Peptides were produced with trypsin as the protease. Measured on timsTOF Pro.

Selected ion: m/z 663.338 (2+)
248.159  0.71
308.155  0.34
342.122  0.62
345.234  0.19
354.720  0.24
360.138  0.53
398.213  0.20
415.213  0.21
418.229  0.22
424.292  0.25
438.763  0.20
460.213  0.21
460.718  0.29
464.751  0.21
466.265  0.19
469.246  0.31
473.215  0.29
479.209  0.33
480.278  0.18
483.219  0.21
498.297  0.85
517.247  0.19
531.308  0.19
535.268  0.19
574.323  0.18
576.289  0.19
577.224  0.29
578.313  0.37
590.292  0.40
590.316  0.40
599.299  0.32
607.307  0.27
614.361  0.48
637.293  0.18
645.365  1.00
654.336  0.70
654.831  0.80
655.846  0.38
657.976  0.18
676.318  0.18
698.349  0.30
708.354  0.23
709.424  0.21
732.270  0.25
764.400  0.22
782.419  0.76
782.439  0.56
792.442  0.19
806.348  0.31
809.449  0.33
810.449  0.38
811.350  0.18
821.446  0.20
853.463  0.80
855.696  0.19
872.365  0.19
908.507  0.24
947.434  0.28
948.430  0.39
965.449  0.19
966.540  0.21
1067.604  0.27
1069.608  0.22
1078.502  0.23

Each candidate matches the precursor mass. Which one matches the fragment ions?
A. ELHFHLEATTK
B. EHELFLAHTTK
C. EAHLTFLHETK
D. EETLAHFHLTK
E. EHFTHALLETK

Candidate D. Matched b and y fragment ions: 2 for A, 2 for B, 2 for C, 11 for D and 2 for E.

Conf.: confident
Identified fragments: 248.159 y2 | 342.122 b3-H2O | 360.138 b3 | 415.213 int ETLA | 418.229 y7-H2O++ | 473.215 b4 | 483.219 b8++ | 498.297 y4 | 590.292 b10++ | 590.316 y10-NH3++ | 645.365 y5 | 654.336 p-H2O++ | 654.831 p-NH3++ | 782.439 y6 | 853.463 y7 | 947.434 b8-H2O | 965.449 b8 | 966.540 y8 | 1067.604 y9